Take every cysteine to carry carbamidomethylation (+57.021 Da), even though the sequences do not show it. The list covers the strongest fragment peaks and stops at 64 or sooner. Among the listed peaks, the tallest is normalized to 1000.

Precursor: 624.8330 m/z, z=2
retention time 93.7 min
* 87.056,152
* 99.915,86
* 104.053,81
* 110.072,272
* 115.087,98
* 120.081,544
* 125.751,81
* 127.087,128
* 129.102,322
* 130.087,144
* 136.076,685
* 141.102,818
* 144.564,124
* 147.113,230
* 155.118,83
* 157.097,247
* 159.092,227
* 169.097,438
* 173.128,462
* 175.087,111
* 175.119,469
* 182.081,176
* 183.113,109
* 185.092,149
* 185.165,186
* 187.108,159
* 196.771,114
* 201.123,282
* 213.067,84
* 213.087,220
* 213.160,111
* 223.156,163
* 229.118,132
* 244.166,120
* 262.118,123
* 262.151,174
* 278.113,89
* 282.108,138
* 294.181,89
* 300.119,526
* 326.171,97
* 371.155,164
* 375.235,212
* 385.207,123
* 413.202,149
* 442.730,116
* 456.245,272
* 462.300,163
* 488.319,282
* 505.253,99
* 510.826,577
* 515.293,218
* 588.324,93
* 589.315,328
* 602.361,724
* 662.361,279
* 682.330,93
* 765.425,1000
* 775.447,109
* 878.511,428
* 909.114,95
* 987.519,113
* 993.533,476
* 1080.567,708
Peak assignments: [(765.425, "y6"), (141.102, "a2"), (602.361, "y5"), (1080.567, "y9"), (136.076, "imm. Y"), (300.119, "internal-PSD"), (993.533, "y8"), (175.119, "y1"), (173.128, "internal-IS-CO"), (169.097, "b2"), (878.511, "y7"), (589.315, "y10²⁺"), (488.319, "y4"), (201.123, "internal-IS"), (157.097, "internal-PS-CO"), (375.235, "y3"), (262.151, "y2"), (371.155, "b4"), (87.056, "imm. N"), (413.202, "internal-PSDL"), (185.092, "internal-PS"), (282.108, "internal-PSD-H2O"), (229.118, "internal-DL"), (987.519, "b9"), (183.113, "internal-IS-H2O"), (278.113, "internal-YN")]
Peptide call: APSDLYNIISR
Confidence in the match: high
Chemical formula: C55H89N15O18
Theoretical neutral mass: 1247.6510 Da
Precursor error: +0.4 ppm
Intensity explained: 60%
Cleavages seen: 10 of 10
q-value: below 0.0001
Source protein: Calpain-1 catalytic subunit (capn1, A0A8C4HFM4)
Protein's organism: Dicentrarchus labrax
Stretches of unproven order: none

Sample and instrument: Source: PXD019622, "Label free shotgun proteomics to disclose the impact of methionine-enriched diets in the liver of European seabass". The specimen is from Dicentrarchus labrax. Digestion protease: trypsin. Mass spectrometer used: Q Exactive.